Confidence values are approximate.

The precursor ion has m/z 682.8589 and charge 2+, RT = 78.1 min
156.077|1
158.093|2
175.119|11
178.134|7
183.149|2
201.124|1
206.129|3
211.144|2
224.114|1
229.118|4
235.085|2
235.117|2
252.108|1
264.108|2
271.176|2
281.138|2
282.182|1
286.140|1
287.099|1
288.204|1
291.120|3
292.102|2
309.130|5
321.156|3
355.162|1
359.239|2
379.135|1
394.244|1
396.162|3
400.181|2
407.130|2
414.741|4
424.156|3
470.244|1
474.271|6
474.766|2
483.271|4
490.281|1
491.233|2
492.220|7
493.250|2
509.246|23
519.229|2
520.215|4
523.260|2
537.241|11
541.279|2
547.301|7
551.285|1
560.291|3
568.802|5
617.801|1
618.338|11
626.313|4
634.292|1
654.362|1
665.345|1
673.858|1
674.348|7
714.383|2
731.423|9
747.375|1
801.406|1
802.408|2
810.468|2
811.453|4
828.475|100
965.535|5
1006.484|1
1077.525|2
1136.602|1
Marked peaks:
158.093 → y1-NH3
175.119 → y1
183.149 → internal-PL-CO
201.124 → a2
211.144 → internal-PL
224.114 → internal-NH-CO
229.118 → b2
235.117 → internal-HP
252.108 → internal-NH
271.176 → y2-NH3
282.182 → internal-PLA
286.140 → b3
287.099 → internal-DGN
288.204 → y2
309.130 → internal-GNH
359.239 → y3
400.181 → b4
414.741 → y8(2+)
424.156 → internal-DGNH
470.244 → internal-PLAGM
483.271 → y9(2+)
490.281 → y4
509.246 → a5
519.229 → b5-H2O
520.215 → b5-NH3
537.241 → b5
541.279 → internal-PLAGMA
547.301 → y5
560.291 → y11-NH3(2+)
568.802 → y11(2+)
617.801 → y12-NH3(2+)
618.338 → y6
626.313 → y12(2+)
634.292 → b6
673.858 → precursor-H2O(2+)
674.348 → precursor-NH3(2+)
731.423 → y7
747.375 → b7
811.453 → y8-NH3
828.475 → y8
965.535 → y9
1006.484 → b10
1136.602 → y11
Proposed peptides:
  LDGNHPLAGMALR - confident
Modifications: none | Elemental formula: C58H97N19O17S | Monoisotopic mass: 1363.7031 Da | Mass error: +0.1 ppm | Matched intensity: 80% | Species: Cupriavidus metallidurans | Measured neutral mass: 1363.703 Da | Order taken from the database: none

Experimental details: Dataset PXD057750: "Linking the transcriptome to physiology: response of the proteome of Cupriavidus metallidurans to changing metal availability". Sample source (organism): Cupriavidus metallidurans CH34. Conditions of this sample: medium: Tris-buffered mineral salt medium with sodium gluconate. enzyme=trypsin. Tandem mass spectra were obtained on Orbitrap Exploris 480 by means of HCD fragmentation.